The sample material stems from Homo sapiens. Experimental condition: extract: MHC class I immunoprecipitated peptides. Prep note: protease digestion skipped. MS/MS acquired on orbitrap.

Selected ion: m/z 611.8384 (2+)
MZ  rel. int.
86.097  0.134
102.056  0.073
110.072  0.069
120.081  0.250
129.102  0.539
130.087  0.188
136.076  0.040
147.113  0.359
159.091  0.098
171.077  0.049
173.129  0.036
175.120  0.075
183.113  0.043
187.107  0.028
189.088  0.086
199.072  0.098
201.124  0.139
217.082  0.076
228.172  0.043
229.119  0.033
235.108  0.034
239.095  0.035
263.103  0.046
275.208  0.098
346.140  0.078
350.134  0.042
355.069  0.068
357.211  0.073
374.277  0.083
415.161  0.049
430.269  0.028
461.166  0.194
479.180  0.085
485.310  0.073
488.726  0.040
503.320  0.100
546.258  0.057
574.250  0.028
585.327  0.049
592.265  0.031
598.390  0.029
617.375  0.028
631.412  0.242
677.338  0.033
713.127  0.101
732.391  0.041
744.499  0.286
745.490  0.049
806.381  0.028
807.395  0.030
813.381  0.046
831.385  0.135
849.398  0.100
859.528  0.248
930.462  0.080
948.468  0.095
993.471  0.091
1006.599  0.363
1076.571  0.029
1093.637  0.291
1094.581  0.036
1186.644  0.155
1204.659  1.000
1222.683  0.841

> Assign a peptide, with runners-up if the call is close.
ESFDIKEVKK 99%

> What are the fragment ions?
147.113 = y1, 275.208 = y2, 374.277 = y3, 503.320 = y4, 631.412 = y5, 744.499 = y6, 859.528 = y7, 430.269 = y7++, 1006.599 = y8, 1093.637 = y9, 217.082 = b2, 479.180 = b4, 592.265 = b5, 849.398 = b7, 948.468 = b8, 1076.571 = b9, 129.102 = y1-H2O, 130.087 = y1-NH3, 485.310 = y4-H2O, 199.072 = b2-H2O, 346.140 = b3-H2O, 461.166 = b4-H2O, 574.250 = b5-H2O, 831.385 = b7-H2O, 930.462 = b8-H2O, 102.056 = a1, 189.088 = a2, 201.124 = int(DI-CO), 228.172 = int(VK), 229.119 = int(DI), 235.108 = int(SF), 263.103 = int(FD), 350.134 = int(SFD), 357.211 = int(DIK), 86.097 = L/I immonium, 120.081 = F immonium

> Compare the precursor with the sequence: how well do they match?
m/z (calc) = 611.8375; error = +1.4 ppm.

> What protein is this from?
Ribosomal protein S6 kinase delta-1 (RPS6KC1, Q96S38), residues 426 to 435.

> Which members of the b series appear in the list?
b2, b4, b5, b7, b8 and b9.